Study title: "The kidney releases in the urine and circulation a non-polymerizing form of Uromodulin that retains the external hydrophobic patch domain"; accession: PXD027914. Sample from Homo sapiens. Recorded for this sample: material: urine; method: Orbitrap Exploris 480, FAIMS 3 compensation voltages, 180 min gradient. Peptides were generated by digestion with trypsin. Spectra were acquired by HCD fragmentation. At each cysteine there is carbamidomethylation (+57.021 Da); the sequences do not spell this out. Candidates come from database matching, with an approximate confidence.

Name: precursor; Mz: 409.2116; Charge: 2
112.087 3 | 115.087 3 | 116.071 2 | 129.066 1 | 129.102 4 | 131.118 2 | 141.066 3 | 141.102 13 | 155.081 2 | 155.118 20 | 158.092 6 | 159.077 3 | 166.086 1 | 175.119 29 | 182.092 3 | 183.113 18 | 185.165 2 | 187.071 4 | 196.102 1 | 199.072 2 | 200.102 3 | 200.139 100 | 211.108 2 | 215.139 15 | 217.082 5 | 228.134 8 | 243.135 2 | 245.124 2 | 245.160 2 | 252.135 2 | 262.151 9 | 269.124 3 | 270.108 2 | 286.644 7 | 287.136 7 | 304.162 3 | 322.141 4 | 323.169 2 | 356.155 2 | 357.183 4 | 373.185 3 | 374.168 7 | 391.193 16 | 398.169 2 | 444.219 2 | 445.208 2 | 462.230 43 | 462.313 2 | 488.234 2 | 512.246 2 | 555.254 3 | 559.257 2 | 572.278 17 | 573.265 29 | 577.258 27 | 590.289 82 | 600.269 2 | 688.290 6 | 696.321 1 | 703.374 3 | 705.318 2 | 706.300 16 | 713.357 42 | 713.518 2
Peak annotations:
| m/z | ion |
|---|---|
| 175.119 | y1 |
| 304.162 | y2 |
| 391.193 | y3 |
| 462.230 | y4 |
| 590.289 | y5 |
| 703.374 | y6 |
| 228.134 | b2 |
| 158.092 | y1-NH3 |
| 287.136 | y2-NH3 |
| 373.185 | y3-H2O |
| 374.168 | y3-NH3 |
| 444.219 | y4-H2O |
| 445.208 | y4-NH3 |
| 572.278 | y5-H2O |
| 573.265 | y5-NH3 |
| 286.644 | y5-H2O^2+ |
| 211.108 | b2-NH3 |
| 200.139 | a2 |
| 141.066 | int AS-H2O |
| 159.077 | int AS |
| 199.072 | int SE-H2O |
| 200.102 | int QA |
| 217.082 | int SE |
| 112.087 | R-NH3 immonium |
Candidates, best first: {"NIQASER": "near certain"}
Mods: none | Theoretical neutral mass: 816.4090 Da | Backbone bonds with an ion: 6 of 6 | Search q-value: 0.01 | From protein: Atrial natriuretic peptide receptor 3 (NPR3, P17342) | Species: Homo sapiens | Observed mass: 816.409 Da | Order taken from the database: none